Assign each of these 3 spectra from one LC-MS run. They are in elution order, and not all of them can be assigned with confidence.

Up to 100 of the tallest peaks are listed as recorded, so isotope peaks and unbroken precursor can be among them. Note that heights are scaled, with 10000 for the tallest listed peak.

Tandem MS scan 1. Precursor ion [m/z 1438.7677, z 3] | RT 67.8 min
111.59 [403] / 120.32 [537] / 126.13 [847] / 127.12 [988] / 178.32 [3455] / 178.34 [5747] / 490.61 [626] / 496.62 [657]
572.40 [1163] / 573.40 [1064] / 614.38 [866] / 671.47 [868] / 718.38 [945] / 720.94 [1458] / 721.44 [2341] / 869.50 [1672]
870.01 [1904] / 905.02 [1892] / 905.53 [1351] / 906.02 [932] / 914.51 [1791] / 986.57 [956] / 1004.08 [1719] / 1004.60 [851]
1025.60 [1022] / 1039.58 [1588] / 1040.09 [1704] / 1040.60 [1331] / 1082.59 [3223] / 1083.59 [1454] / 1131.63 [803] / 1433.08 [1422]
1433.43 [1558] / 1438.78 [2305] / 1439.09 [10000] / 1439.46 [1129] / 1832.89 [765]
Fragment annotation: 718.38 -> y6; 914.51 -> y8 +PV; 1082.59 -> y10 +PA; 614.38 -> b3 +[TMT6plex]-RVE; 986.57 -> b6 +IQM; 720.94 -> b8++ +PK[TMT6plex]; 869.50 -> b11++ +PAE; 905.02 -> b12++ +A; 1004.08 -> b14++ +PT; 1039.58 -> b15++ +A; 1131.63 -> b17++ +PS; 126.13 -> reporter; 127.12 -> reporter; 870.01 -> b11++ iso1; 905.53 -> b12++ iso1; 1040.09 -> b15++ iso1; 1040.60 -> b15++ iso2; 1083.59 -> y10 iso1
Sequence: [TMT6plex]-RVEIQMPK[TMT6plex]PAEAPTAPSPAQTLENSEPAPVSQLQSR with an M+1 precursor 0.80; else [TMT6plex]-RVEIQMPK[TMT6plex]PAEAPTAPSPAQTLEN[Deamidated]SEPAPVSQLQSR 0.05

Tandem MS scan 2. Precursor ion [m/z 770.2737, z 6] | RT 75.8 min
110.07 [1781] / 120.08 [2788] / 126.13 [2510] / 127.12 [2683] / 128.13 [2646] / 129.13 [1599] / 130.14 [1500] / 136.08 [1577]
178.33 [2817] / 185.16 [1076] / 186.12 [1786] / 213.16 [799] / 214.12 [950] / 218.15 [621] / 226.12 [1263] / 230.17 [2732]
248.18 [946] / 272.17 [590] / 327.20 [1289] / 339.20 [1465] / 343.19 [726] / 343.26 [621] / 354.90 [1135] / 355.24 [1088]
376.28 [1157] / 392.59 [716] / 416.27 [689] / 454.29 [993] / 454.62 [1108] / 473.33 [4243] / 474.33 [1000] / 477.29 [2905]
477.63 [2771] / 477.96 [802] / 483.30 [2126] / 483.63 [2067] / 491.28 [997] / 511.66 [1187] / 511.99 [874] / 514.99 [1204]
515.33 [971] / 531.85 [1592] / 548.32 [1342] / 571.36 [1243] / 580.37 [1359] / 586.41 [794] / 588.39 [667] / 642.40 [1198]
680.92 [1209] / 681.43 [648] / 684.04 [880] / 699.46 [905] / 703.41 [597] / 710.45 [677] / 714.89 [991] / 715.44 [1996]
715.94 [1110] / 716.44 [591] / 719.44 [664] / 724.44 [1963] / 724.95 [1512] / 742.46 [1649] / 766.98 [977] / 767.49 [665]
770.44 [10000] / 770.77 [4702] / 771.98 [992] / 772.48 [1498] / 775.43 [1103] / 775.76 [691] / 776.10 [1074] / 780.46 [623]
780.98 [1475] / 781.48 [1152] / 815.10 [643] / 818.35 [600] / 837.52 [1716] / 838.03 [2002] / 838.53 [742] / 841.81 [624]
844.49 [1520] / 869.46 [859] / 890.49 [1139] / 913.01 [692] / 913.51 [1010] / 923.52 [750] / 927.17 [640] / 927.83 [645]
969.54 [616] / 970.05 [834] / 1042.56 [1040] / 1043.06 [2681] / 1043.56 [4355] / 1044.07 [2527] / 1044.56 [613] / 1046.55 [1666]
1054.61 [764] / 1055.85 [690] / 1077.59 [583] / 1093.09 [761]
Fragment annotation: 376.28 -> y1 +K[TMT6plex]; 473.33 -> y2 +P; 586.41 -> y3 +L; 844.49 -> y5 +EE; 491.28 -> y6++ +H; 913.01 -> y11++; 969.54 -> y12++ +I; 1054.61 -> y14++ +GI; 703.41 -> y14+++; 775.43 -> y16+++ +TN[Deamidated]; 531.85 -> b6++; 354.90 -> b6+++; 588.39 -> b7++ +L; 392.59 -> b7+++; 416.27 -> b8+++ +A; 680.92 -> b9++ +N; 454.29 -> b9+++; 724.44 -> b10++ +S; 483.30 -> b10+++; 780.98 -> b11++ +I; 837.52 -> b12++ +L; 715.44 -> b10-H2O++; 771.98 -> b11-H2O++; 772.48 -> b11-NH3++; 110.07 -> imm H; 120.08 -> imm F; 230.17 -> cleaved tag; 126.13 -> reporter; 127.12 -> reporter; 128.13 -> reporter; 129.13 -> reporter; 130.14 -> reporter; 355.24 -> b6+++ iso1; 454.62 -> b9+++ iso1; 474.33 -> y2 iso1; 483.63 -> b10+++ iso1; 715.94 -> b10-H2O++ iso1; 716.44 -> b10-H2O++ iso2; 724.95 -> b10++ iso1; 775.76 -> y16+++ iso1; 776.10 -> y16+++ iso2; 781.48 -> b11++ iso1; 838.03 -> b12++ iso1; 838.53 -> b12++ iso2; 913.51 -> y11++ iso1
Sequence: [TMT6plex]-AIK[TMT6plex]GPHLANSILFQSSGLTN[Deamidated]GIIEEK[TMT6plex]DIHEELPK[TMT6plex] 0.90
PTMs: a TMT 6/10/11-plex tag on the N-terminus, a TMT 6/10/11-plex tag on K3, deamidation on N20, a TMT 6/10/11-plex tag on K26 and a TMT 6/10/11-plex tag on K34; Monoisotopic mass: 4615.6037 Da; Cleavages seen: 16 of 33

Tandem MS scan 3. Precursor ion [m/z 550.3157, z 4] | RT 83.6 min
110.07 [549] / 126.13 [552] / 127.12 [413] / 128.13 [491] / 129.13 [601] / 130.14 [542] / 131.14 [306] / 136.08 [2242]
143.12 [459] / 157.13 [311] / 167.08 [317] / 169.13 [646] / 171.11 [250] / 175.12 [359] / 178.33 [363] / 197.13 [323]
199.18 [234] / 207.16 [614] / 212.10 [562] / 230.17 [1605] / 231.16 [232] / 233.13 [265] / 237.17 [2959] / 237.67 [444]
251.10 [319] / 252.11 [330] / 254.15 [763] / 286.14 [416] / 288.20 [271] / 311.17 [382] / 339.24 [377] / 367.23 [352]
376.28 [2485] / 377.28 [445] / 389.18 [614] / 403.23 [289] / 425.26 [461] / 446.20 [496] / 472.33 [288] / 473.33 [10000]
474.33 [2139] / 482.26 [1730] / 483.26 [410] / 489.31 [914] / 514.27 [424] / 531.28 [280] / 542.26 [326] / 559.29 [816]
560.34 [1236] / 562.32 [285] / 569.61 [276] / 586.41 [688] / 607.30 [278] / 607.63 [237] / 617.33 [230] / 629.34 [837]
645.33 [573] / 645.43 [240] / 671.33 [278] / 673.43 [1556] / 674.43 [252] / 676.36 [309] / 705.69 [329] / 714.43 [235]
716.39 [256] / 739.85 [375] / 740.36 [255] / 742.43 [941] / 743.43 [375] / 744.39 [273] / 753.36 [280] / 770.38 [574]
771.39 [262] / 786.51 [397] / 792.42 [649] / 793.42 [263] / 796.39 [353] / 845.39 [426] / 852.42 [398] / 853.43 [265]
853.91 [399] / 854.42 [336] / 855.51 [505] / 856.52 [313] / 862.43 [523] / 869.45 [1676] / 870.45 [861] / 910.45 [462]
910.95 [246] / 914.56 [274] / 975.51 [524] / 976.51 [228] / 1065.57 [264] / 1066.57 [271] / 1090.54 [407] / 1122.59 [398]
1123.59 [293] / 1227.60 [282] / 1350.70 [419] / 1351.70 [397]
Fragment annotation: 376.28 -> y1 +K[TMT6plex]; 473.33 -> y2 +P; 237.17 -> y2++; 586.41 -> y3 +I; 171.11 -> b2 +IG; 559.29 -> b5 +PYQ; 770.38 -> b7 +PN; 869.45 -> b8 +V; 1065.57 -> b10 +PV; 1122.59 -> b11 +G; 1350.70 -> b13 +ID; 542.26 -> b5-NH3; 753.36 -> b7-NH3; 852.42 -> b8-NH3; 143.12 -> a2; 169.13 -> int VP-CO; 197.13 -> int VP; 212.10 -> int PN; 254.15 -> int PVG; 286.14 -> int GID; 311.17 -> int PNV; 367.23 -> int PVGI; 389.18 -> int PYQ; 446.20 -> int GPYQ; 482.26 -> int PVGID; 645.33 -> int PVGIDY; 136.08 -> imm Y; 230.17 -> cleaved tag; 126.13 -> reporter; 127.12 -> reporter; 128.13 -> reporter; 129.13 -> reporter; 130.14 -> reporter; 131.14 -> reporter; 237.67 -> y2++ iso1; 377.28 -> y1 iso1; 474.33 -> y2 iso1; 483.26 -> int PVGID iso1; 771.39 -> b7 iso1; 853.43 -> b8-NH3 iso1; 870.45 -> b8 iso1; 1066.57 -> b10 iso1; 1123.59 -> b11 iso1; 1351.70 -> b13 iso1
Sequence: IGPYQPNVPVGIDYVIPK[TMT6plex] 0.99
PTMs: a TMT 6/10/11-plex tag on K18; Monoisotopic mass: 2197.2350 Da; Cleavages seen: 10 of 17

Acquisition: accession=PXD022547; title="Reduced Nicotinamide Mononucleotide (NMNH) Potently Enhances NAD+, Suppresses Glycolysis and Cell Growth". Sample origin: Homo sapiens. Sample conditions: material: cultured cells. Digest: trypsin. Instrument: Orbitrap Fusion Lumos; fragmentation: HCD.